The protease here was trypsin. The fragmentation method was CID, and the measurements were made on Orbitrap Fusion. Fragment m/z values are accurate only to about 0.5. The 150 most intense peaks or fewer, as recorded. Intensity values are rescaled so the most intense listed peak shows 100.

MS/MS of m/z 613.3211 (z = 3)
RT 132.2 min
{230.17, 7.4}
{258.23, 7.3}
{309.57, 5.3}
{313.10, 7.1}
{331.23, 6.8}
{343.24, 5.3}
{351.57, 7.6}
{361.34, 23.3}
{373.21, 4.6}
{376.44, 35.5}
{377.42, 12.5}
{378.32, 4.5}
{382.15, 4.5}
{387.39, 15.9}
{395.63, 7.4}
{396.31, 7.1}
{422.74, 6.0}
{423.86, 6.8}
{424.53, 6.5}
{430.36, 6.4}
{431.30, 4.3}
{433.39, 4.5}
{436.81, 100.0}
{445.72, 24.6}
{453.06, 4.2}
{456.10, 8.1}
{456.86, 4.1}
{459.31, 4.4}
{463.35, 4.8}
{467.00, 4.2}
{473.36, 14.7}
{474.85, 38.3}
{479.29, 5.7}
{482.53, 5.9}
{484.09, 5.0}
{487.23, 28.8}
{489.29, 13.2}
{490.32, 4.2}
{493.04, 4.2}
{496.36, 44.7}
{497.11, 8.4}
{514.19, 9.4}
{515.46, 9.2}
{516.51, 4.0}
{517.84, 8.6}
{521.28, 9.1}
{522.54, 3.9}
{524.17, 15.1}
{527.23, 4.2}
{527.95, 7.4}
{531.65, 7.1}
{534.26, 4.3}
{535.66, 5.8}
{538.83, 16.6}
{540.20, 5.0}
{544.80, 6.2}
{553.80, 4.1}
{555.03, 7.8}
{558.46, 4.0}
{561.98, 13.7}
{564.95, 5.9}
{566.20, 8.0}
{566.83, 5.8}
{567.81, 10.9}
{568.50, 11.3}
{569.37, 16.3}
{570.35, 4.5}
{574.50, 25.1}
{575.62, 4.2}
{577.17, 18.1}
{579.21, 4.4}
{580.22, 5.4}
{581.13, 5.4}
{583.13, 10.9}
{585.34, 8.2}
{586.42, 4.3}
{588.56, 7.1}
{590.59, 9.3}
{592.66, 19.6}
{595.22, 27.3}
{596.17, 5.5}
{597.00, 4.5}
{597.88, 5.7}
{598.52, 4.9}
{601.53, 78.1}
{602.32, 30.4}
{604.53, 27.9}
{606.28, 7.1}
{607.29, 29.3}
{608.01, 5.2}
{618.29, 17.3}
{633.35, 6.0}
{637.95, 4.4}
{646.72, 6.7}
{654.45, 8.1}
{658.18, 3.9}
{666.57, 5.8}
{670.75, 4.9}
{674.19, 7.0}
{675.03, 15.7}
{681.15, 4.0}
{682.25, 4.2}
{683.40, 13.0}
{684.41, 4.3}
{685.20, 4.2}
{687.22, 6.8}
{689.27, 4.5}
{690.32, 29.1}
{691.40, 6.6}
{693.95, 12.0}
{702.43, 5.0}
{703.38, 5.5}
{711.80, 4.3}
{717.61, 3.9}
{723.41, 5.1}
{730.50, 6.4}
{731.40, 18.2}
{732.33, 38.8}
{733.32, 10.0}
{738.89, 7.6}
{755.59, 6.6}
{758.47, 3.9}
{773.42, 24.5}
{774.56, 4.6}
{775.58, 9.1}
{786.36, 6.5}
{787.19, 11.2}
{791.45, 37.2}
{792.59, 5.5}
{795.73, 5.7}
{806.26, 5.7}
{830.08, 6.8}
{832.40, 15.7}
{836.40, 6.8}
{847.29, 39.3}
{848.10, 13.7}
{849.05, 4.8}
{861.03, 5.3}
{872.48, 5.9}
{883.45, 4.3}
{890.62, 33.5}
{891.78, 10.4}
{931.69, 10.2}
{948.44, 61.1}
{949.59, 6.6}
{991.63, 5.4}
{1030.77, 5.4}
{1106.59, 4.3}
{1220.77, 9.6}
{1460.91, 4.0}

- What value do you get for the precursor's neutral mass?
  Applying (m/z − 1.00728) × 3 yields 1836.941 Da.

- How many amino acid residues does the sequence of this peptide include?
  13 residues long.

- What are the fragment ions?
  b6-H2O++ 436.81, y7 948.44, b7++ 496.36, y6 847.29, y5 732.33, y7++ 474.85, b5 791.45, b6 890.62, prec-H2O+++ 607.29, b4 690.32, b6++ 445.72, b5-H2O 773.42, y2 361.34, b3 577.17, y4 618.29, b12++ 832.40, y8++ 524.17, y6 isotope 848.10, b6 isotope 891.78, y5 isotope 733.32, b9 1220.77, y8-H2O++ 515.46, y3 521.28, b4 isotope 691.40, y7 isotope 949.59, b2 430.36, b5 isotope 792.59, b7 991.63, b5-H2O isotope 774.56, b8 1106.59

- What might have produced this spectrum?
  (+229.16)-ISFLTVTDNPC(+57.02)WR
Conf.: very high, 99%
Also possible: none in contention